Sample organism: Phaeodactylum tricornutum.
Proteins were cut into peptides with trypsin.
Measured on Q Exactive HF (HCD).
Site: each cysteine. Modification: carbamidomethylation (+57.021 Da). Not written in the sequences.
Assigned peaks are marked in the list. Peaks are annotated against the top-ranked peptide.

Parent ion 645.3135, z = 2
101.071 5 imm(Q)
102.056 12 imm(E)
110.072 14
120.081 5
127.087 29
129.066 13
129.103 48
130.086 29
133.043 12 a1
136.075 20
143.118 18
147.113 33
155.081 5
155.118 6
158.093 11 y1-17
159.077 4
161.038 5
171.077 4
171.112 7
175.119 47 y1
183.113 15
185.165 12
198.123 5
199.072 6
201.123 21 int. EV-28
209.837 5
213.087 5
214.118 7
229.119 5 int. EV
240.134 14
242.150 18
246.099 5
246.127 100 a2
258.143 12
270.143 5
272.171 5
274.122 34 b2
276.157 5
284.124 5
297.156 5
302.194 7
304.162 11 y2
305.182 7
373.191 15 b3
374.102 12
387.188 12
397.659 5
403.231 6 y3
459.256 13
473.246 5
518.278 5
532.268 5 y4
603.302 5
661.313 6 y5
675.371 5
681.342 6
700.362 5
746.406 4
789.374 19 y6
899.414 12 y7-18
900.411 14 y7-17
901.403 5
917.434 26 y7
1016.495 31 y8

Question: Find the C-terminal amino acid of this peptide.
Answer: Arginine [R].

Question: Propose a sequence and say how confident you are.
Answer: CLVQQEEVER [0.99]